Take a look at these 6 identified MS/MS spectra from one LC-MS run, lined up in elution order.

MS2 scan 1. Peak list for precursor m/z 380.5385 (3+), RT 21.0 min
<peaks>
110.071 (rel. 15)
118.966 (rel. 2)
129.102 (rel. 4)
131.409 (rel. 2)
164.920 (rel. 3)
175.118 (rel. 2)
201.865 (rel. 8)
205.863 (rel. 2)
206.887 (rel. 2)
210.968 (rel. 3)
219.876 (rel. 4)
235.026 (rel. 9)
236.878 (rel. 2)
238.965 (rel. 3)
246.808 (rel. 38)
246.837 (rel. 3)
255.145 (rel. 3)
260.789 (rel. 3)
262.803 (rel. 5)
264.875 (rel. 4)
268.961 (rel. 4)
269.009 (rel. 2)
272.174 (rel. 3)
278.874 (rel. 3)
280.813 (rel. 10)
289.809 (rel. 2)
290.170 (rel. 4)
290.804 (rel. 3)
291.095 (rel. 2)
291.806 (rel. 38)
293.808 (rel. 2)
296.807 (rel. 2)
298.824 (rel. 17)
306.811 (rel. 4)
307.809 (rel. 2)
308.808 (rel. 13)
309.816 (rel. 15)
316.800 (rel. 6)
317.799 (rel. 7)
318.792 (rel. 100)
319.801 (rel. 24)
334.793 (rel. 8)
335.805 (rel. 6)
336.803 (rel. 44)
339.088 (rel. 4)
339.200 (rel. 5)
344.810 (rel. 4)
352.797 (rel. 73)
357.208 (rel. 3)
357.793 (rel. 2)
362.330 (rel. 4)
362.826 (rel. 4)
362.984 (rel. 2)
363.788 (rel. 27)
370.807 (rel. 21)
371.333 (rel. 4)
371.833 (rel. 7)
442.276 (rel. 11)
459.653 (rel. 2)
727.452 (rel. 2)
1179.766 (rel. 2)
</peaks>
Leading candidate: KM[Oxidation]GDLHAVPR
Conf.: fairly high
Cleavages seen: 4 of 9; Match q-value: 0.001; From protein: Dihydropyrimidinase like 3 (DPYSL3, A0A5F9DCV7)
Ions assigned:
<peaks>
110.071 (rel. 15) = Imm-H
118.966 (rel. 2) = ?
129.102 (rel. 4) = ?
131.409 (rel. 2) = ?
164.920 (rel. 3) = ?
175.118 (rel. 2) = y1
201.865 (rel. 8) = ?
205.863 (rel. 2) = ?
206.887 (rel. 2) = ?
210.968 (rel. 3) = ?
219.876 (rel. 4) = ?
235.026 (rel. 9) = ?
236.878 (rel. 2) = ?
238.965 (rel. 3) = ?
246.808 (rel. 38) = ?
246.837 (rel. 3) = ?
255.145 (rel. 3) = y2-NH3
260.789 (rel. 3) = ?
262.803 (rel. 5) = ?
264.875 (rel. 4) = ?
268.961 (rel. 4) = ?
269.009 (rel. 2) = ?
272.174 (rel. 3) = y2
278.874 (rel. 3) = ?
280.813 (rel. 10) = ?
289.809 (rel. 2) = ?
290.170 (rel. 4) = y5^2
290.804 (rel. 3) = ?
291.095 (rel. 2) = ?
291.806 (rel. 38) = ?
293.808 (rel. 2) = ?
296.807 (rel. 2) = ?
298.824 (rel. 17) = ?
306.811 (rel. 4) = ?
307.809 (rel. 2) = ?
308.808 (rel. 13) = ?
309.816 (rel. 15) = ?
316.800 (rel. 6) = ?
317.799 (rel. 7) = ?
318.792 (rel. 100) = ?
319.801 (rel. 24) = ?
334.793 (rel. 8) = ?
335.805 (rel. 6) = ?
336.803 (rel. 44) = ?
339.088 (rel. 4) = ?
339.200 (rel. 5) = ?
344.810 (rel. 4) = ?
352.797 (rel. 73) = ?
357.208 (rel. 3) = ?
357.793 (rel. 2) = ?
362.330 (rel. 4) = ?
362.826 (rel. 4) = ?
362.984 (rel. 2) = ?
363.788 (rel. 27) = ?
370.807 (rel. 21) = ?
371.333 (rel. 4) = ?
371.833 (rel. 7) = ?
442.276 (rel. 11) = y4
459.653 (rel. 2) = ?
727.452 (rel. 2) = ?
1179.766 (rel. 2) = ?
</peaks>

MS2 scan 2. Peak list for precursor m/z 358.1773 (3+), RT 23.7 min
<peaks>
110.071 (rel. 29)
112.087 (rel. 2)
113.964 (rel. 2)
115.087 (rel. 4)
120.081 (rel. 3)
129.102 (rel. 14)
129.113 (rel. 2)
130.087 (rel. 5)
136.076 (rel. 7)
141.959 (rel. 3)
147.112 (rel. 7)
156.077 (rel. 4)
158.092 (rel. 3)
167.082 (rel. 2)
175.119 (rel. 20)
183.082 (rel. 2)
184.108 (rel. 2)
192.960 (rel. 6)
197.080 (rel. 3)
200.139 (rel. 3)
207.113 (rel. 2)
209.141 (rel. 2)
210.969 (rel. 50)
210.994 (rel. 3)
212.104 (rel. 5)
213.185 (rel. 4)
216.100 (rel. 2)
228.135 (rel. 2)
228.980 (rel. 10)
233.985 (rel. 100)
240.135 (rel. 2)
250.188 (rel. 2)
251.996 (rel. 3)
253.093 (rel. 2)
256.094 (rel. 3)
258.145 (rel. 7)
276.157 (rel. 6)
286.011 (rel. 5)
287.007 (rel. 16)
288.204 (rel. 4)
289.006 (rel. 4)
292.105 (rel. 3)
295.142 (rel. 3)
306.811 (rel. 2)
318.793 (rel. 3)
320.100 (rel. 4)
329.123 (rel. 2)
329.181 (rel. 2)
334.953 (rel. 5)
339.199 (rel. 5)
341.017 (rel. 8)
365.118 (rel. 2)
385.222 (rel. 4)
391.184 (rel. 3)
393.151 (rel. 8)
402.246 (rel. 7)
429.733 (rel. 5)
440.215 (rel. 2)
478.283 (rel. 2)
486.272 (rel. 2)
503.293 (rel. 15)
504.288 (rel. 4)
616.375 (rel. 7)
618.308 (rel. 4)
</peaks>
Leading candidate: M[Oxidation]GDHLTNIR
Conf.: high
Cleavages seen: 5 of 8; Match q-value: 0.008
Ions assigned:
<peaks>
110.071 (rel. 29) = Imm-H
112.087 (rel. 2) = Imm-R-NH3
113.964 (rel. 2) = ?
115.087 (rel. 4) = ?
120.081 (rel. 3) = ?
129.102 (rel. 14) = ?
129.113 (rel. 2) = Imm-R
130.087 (rel. 5) = ?
136.076 (rel. 7) = ?
141.959 (rel. 3) = ?
147.112 (rel. 7) = ?
156.077 (rel. 4) = ?
158.092 (rel. 3) = y1-NH3
167.082 (rel. 2) = ?
175.119 (rel. 20) = y1
183.082 (rel. 2) = ?
184.108 (rel. 2) = ?
192.960 (rel. 6) = ?
197.080 (rel. 3) = ?
200.139 (rel. 3) = ?
207.113 (rel. 2) = ?
209.141 (rel. 2) = ?
210.969 (rel. 50) = ?
210.994 (rel. 3) = ?
212.104 (rel. 5) = ?
213.185 (rel. 4) = ?
216.100 (rel. 2) = ?
228.135 (rel. 2) = ?
228.980 (rel. 10) = ?
233.985 (rel. 100) = ?
240.135 (rel. 2) = ?
250.188 (rel. 2) = ?
251.996 (rel. 3) = ?
253.093 (rel. 2) = ?
256.094 (rel. 3) = b3-CH4SO
258.145 (rel. 7) = ?
276.157 (rel. 6) = ?
286.011 (rel. 5) = ?
287.007 (rel. 16) = ?
288.204 (rel. 4) = y2
289.006 (rel. 4) = ?
292.105 (rel. 3) = ?
295.142 (rel. 3) = ?
306.811 (rel. 2) = ?
318.793 (rel. 3) = ?
320.100 (rel. 4) = ?
329.123 (rel. 2) = ?
329.181 (rel. 2) = ?
334.953 (rel. 5) = ?
339.199 (rel. 5) = ?
341.017 (rel. 8) = ?
365.118 (rel. 2) = ?
385.222 (rel. 4) = y3-NH3
391.184 (rel. 3) = ?
393.151 (rel. 8) = b4-CH4SO
402.246 (rel. 7) = y3
429.733 (rel. 5) = ?
440.215 (rel. 2) = ?
478.283 (rel. 2) = ?
486.272 (rel. 2) = ?
503.293 (rel. 15) = y4
504.288 (rel. 4) = ?
616.375 (rel. 7) = y5
618.308 (rel. 4) = ?
</peaks>

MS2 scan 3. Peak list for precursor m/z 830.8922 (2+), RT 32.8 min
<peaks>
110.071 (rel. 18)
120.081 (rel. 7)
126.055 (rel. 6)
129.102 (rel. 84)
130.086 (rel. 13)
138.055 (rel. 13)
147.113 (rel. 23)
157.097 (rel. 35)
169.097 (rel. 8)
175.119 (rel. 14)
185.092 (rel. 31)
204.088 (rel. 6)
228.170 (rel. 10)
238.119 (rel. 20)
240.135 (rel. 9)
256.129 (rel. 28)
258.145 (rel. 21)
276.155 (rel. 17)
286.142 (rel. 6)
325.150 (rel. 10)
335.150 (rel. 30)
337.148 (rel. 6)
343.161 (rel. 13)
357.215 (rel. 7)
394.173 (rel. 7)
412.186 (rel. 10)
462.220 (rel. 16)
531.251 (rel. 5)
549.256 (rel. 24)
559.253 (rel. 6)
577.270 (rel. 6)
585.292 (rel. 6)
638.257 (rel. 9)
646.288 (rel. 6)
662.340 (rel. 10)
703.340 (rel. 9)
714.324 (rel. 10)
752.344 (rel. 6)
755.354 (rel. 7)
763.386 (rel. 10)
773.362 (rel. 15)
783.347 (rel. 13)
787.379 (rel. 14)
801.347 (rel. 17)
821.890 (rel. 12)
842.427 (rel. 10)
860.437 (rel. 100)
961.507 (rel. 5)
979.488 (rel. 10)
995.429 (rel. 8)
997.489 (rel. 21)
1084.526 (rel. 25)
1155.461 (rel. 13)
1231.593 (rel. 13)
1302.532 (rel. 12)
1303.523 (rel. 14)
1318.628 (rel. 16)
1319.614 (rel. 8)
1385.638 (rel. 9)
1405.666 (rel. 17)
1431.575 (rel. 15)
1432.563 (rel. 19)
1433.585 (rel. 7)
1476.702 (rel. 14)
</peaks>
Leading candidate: SPASSFSHPTLSGEEK
Conf.: high
Cleavages seen: 14 of 15; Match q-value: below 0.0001; From protein: Microtubule associated protein 1A (MAP1A, G1SNP7)
Ions assigned:
<peaks>
110.071 (rel. 18) = Imm-H
120.081 (rel. 7) = Imm-F
126.055 (rel. 6) = ?
129.102 (rel. 84) = y1-H2O
130.086 (rel. 13) = y1-NH3
138.055 (rel. 13) = ?
147.113 (rel. 23) = y1
157.097 (rel. 35) = a2
169.097 (rel. 8) = PA internal
175.119 (rel. 14) = ?
185.092 (rel. 31) = b2
204.088 (rel. 6) = ?
228.170 (rel. 10) = ?
238.119 (rel. 20) = b3-H2O
240.135 (rel. 9) = ?
256.129 (rel. 28) = b3
258.145 (rel. 21) = y2-H2O
276.155 (rel. 17) = y2
286.142 (rel. 6) = ?
325.150 (rel. 10) = b4-H2O
335.150 (rel. 30) = ?
337.148 (rel. 6) = ?
343.161 (rel. 13) = b4
357.215 (rel. 7) = ?
394.173 (rel. 7) = ?
412.186 (rel. 10) = b5-H2O
462.220 (rel. 16) = y4
531.251 (rel. 5) = ?
549.256 (rel. 24) = y5
559.253 (rel. 6) = b6-H2O
577.270 (rel. 6) = b6
585.292 (rel. 6) = PTLSGE internal
638.257 (rel. 9) = ?
646.288 (rel. 6) = b7-H2O
662.340 (rel. 10) = y6
703.340 (rel. 9) = y13^2
714.324 (rel. 10) = ?
752.344 (rel. 6) = ?
755.354 (rel. 7) = ?
763.386 (rel. 10) = y7
773.362 (rel. 15) = a8
783.347 (rel. 13) = b8-H2O
787.379 (rel. 14) = y15^2
801.347 (rel. 17) = b8
821.890 (rel. 12) = precursor-H2O^2
842.427 (rel. 10) = y8-H2O
860.437 (rel. 100) = y8
961.507 (rel. 5) = ?
979.488 (rel. 10) = y9-H2O
995.429 (rel. 8) = ?
997.489 (rel. 21) = y9
1084.526 (rel. 25) = y10
1155.461 (rel. 13) = ?
1231.593 (rel. 13) = y11
1302.532 (rel. 12) = ?
1303.523 (rel. 14) = ?
1318.628 (rel. 16) = y12
1319.614 (rel. 8) = ?
1385.638 (rel. 9) = b14
1405.666 (rel. 17) = y13
1431.575 (rel. 15) = ?
1432.563 (rel. 19) = ?
1433.585 (rel. 7) = ?
1476.702 (rel. 14) = y14
</peaks>

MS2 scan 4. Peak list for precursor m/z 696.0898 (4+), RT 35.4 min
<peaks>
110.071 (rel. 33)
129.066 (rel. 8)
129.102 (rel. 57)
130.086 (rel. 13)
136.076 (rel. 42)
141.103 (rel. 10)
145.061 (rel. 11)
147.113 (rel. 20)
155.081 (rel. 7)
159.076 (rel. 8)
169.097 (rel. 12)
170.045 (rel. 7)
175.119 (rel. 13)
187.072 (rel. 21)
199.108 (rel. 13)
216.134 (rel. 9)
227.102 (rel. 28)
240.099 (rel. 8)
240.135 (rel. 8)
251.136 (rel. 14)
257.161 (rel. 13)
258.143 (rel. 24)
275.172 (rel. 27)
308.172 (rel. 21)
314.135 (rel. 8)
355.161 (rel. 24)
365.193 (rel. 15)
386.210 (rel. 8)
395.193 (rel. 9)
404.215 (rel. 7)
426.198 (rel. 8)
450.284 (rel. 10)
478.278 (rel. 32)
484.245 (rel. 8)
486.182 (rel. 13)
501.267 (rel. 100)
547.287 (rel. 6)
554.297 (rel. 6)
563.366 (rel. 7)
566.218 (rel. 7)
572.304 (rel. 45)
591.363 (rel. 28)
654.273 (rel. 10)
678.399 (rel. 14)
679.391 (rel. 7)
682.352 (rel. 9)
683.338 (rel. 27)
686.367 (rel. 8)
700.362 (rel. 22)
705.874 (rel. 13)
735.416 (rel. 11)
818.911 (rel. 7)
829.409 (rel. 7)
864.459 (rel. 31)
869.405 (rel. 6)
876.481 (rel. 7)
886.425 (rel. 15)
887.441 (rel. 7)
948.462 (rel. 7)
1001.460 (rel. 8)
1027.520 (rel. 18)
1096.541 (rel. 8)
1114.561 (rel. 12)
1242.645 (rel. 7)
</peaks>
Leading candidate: LGHGLLSGEYSKPAPESGDGEQAPEQK
Conf.: high
Cleavages seen: 20 of 26; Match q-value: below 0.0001; From protein: ubiquitinyl hydrolase 1 (USP5, A0A5F9CQ02)
Ions assigned:
<peaks>
110.071 (rel. 33) = Imm-H
129.066 (rel. 8) = ?
129.102 (rel. 57) = y1-H2O
130.086 (rel. 13) = y1-NH3
136.076 (rel. 42) = Imm-Y
141.103 (rel. 10) = PA-CO internal
145.061 (rel. 11) = SG internal
147.113 (rel. 20) = y1
155.081 (rel. 7) = ?
159.076 (rel. 8) = GE-CO internal
169.097 (rel. 12) = PA internal
170.045 (rel. 7) = ?
175.119 (rel. 13) = ?
187.072 (rel. 21) = GE internal
199.108 (rel. 13) = PE-CO internal
216.134 (rel. 9) = SK internal
227.102 (rel. 28) = PE internal
240.099 (rel. 8) = ?
240.135 (rel. 8) = ?
251.136 (rel. 14) = y4^2
257.161 (rel. 13) = y2-H2O
258.143 (rel. 24) = y2-NH3
275.172 (rel. 27) = y2
308.172 (rel. 21) = b3
314.135 (rel. 8) = PES internal
355.161 (rel. 24) = PEQ internal
365.193 (rel. 15) = b4
386.210 (rel. 8) = ?
395.193 (rel. 9) = PAPE internal
404.215 (rel. 7) = y3
426.198 (rel. 8) = EQAP internal
450.284 (rel. 10) = a5
478.278 (rel. 32) = b5
484.245 (rel. 8) = y4-NH3
486.182 (rel. 13) = PESGD internal
501.267 (rel. 100) = y4
547.287 (rel. 6) = ?
554.297 (rel. 6) = y5-H2O
563.366 (rel. 7) = a6
566.218 (rel. 7) = ?
572.304 (rel. 45) = y5
591.363 (rel. 28) = b6
654.273 (rel. 10) = ?
678.399 (rel. 14) = b7
679.391 (rel. 7) = ?
682.352 (rel. 9) = y6-H2O
683.338 (rel. 27) = y6-NH3
686.367 (rel. 8) = ?
700.362 (rel. 22) = y6
705.874 (rel. 13) = b14^2
735.416 (rel. 11) = b8
818.911 (rel. 7) = ?
829.409 (rel. 7) = y7
864.459 (rel. 31) = b9
869.405 (rel. 6) = y8-NH3
876.481 (rel. 7) = ?
886.425 (rel. 15) = y8
887.441 (rel. 7) = ?
948.462 (rel. 7) = b19^2
1001.460 (rel. 8) = y9
1027.520 (rel. 18) = b10
1096.541 (rel. 8) = b11-H2O
1114.561 (rel. 12) = b11
1242.645 (rel. 7) = b12
</peaks>

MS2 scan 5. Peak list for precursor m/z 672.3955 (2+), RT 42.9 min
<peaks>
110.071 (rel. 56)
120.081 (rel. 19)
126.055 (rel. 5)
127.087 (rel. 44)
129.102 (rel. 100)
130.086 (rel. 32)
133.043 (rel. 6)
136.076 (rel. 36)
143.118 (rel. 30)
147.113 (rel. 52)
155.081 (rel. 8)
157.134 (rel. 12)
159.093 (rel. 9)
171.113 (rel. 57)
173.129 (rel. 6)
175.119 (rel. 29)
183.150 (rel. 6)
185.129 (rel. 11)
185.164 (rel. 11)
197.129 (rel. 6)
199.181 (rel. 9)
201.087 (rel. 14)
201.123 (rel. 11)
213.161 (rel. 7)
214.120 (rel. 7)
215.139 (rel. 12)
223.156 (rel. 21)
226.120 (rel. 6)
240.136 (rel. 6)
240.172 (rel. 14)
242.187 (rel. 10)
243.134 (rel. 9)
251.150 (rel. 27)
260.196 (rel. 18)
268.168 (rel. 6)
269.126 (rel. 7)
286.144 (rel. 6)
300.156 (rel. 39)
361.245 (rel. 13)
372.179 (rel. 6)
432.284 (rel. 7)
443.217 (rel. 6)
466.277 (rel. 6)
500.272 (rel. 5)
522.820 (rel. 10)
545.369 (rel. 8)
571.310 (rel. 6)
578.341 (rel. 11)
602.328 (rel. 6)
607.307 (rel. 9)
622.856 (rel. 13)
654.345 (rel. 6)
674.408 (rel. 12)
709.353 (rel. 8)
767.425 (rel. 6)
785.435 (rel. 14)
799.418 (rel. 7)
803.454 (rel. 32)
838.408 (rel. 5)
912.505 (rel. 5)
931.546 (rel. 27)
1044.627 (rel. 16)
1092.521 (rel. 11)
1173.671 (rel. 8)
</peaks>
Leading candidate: VAELKEELATLK
Conf.: high
Cleavages seen: 11 of 11; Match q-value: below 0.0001; From protein: General vesicular transport factor p115 (USO1, A0A5F9CGJ2)
Ions assigned:
<peaks>
110.071 (rel. 56) = ?
120.081 (rel. 19) = ?
126.055 (rel. 5) = ?
127.087 (rel. 44) = ?
129.102 (rel. 100) = y1-H2O
130.086 (rel. 32) = y1-NH3
133.043 (rel. 6) = ?
136.076 (rel. 36) = ?
143.118 (rel. 30) = a2
147.113 (rel. 52) = y1
155.081 (rel. 8) = ?
157.134 (rel. 12) = LA-CO internal
159.093 (rel. 9) = ?
171.113 (rel. 57) = b2
173.129 (rel. 6) = ?
175.119 (rel. 29) = ?
183.150 (rel. 6) = ?
185.129 (rel. 11) = LA internal
185.164 (rel. 11) = ?
197.129 (rel. 6) = TL-H2O internal
199.181 (rel. 9) = ?
201.087 (rel. 14) = AE internal
201.123 (rel. 11) = ?
213.161 (rel. 7) = ?
214.120 (rel. 7) = ?
215.139 (rel. 12) = TL internal
223.156 (rel. 21) = ?
226.120 (rel. 6) = ?
240.136 (rel. 6) = ?
240.172 (rel. 14) = ?
242.187 (rel. 10) = y2-H2O
243.134 (rel. 9) = EL internal
251.150 (rel. 27) = ?
260.196 (rel. 18) = y2
268.168 (rel. 6) = ?
269.126 (rel. 7) = ?
286.144 (rel. 6) = ?
300.156 (rel. 39) = b3
361.245 (rel. 13) = y3
372.179 (rel. 6) = EEL internal
432.284 (rel. 7) = y4
443.217 (rel. 6) = EELA internal
466.277 (rel. 6) = y8^2
500.272 (rel. 5) = ELKE internal
522.820 (rel. 10) = y9^2
545.369 (rel. 8) = y5
571.310 (rel. 6) = ?
578.341 (rel. 11) = y10-H2O^2
602.328 (rel. 6) = ?
607.307 (rel. 9) = ?
622.856 (rel. 13) = y11^2
654.345 (rel. 6) = ?
674.408 (rel. 12) = y6
709.353 (rel. 8) = ?
767.425 (rel. 6) = ?
785.435 (rel. 14) = y7-H2O
799.418 (rel. 7) = b7
803.454 (rel. 32) = y7
838.408 (rel. 5) = ?
912.505 (rel. 5) = b8
931.546 (rel. 27) = y8
1044.627 (rel. 16) = y9
1092.521 (rel. 11) = ?
1173.671 (rel. 8) = y10
</peaks>

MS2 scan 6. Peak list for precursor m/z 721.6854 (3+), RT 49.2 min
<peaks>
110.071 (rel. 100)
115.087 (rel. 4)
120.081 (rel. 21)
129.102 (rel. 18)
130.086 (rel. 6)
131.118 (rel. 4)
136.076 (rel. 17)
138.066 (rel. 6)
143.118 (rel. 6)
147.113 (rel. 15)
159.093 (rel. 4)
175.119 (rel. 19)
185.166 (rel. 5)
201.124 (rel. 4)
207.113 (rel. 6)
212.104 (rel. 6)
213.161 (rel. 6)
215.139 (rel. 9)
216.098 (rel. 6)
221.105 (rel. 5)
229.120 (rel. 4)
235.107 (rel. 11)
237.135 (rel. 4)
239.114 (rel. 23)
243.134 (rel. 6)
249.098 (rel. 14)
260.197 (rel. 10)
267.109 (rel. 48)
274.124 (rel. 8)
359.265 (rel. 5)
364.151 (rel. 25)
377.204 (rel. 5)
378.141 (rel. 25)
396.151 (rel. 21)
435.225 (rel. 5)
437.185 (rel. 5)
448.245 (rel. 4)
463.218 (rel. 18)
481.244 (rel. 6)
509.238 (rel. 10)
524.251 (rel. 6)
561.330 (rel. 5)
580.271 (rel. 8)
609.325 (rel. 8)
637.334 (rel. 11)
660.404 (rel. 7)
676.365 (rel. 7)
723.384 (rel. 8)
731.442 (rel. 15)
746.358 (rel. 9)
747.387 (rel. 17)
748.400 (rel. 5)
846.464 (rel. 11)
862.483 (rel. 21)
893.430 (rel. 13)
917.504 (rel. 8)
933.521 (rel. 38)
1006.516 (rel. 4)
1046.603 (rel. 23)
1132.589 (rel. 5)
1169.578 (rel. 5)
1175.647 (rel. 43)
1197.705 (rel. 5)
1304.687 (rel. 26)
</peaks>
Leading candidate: GDIPNTSSASTSQAVADLATEK
Conf.: fairly high
Cleavages seen: 9 of 21; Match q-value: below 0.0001; From protein: Receptor-type tyrosine-protein phosphatase zeta (PTPRZ1, G1T4Z5)
Ions assigned:
<peaks>
110.071 (rel. 100) = ?
115.087 (rel. 4) = ?
120.081 (rel. 21) = ?
129.102 (rel. 18) = y1-H2O
130.086 (rel. 6) = y1-NH3
131.118 (rel. 4) = ?
136.076 (rel. 17) = ?
138.066 (rel. 6) = ?
143.118 (rel. 6) = ?
147.113 (rel. 15) = y1
159.093 (rel. 4) = ?
175.119 (rel. 19) = ?
185.166 (rel. 5) = ?
201.124 (rel. 4) = ?
207.113 (rel. 6) = ?
212.104 (rel. 6) = ?
213.161 (rel. 6) = ?
215.139 (rel. 9) = ?
216.098 (rel. 6) = ?
221.105 (rel. 5) = ?
229.120 (rel. 4) = ?
235.107 (rel. 11) = ?
237.135 (rel. 4) = ?
239.114 (rel. 23) = ?
243.134 (rel. 6) = ?
249.098 (rel. 14) = ?
260.197 (rel. 10) = ?
267.109 (rel. 48) = ?
274.124 (rel. 8) = ?
359.265 (rel. 5) = ?
364.151 (rel. 25) = ?
377.204 (rel. 5) = y3
378.141 (rel. 25) = ?
396.151 (rel. 21) = ?
435.225 (rel. 5) = ?
437.185 (rel. 5) = ?
448.245 (rel. 4) = y4
463.218 (rel. 18) = ?
481.244 (rel. 6) = ?
509.238 (rel. 10) = ?
524.251 (rel. 6) = ?
561.330 (rel. 5) = y5
580.271 (rel. 8) = b6-H2O
609.325 (rel. 8) = ?
637.334 (rel. 11) = ?
660.404 (rel. 7) = ?
676.365 (rel. 7) = y6
723.384 (rel. 8) = ?
731.442 (rel. 15) = ?
746.358 (rel. 9) = ?
747.387 (rel. 17) = y7
748.400 (rel. 5) = ?
846.464 (rel. 11) = y8
862.483 (rel. 21) = ?
893.430 (rel. 13) = ?
917.504 (rel. 8) = y9
933.521 (rel. 38) = ?
1006.516 (rel. 4) = ?
1046.603 (rel. 23) = ?
1132.589 (rel. 5) = y11
1169.578 (rel. 5) = ?
1175.647 (rel. 43) = ?
1197.705 (rel. 5) = ?
1304.687 (rel. 26) = ?
</peaks>

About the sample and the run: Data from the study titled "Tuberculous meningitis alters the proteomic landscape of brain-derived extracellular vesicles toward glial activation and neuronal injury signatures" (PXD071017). Derived from Oryctolagus cuniculus. Brain-derived extracellular vesicles were isolated from young rabbits with tuberculous meningitis (Mycobacterium tuberculosis infection) and from age-matched uninfected controls. Label-free proteomics compared the EV protein content between infected and uninfected animals, with 5 animals per group. Sample details: material: brain-derived extracellular vesicles. Digestion protease: trypsin. MS instrument: Orbitrap Exploris 240.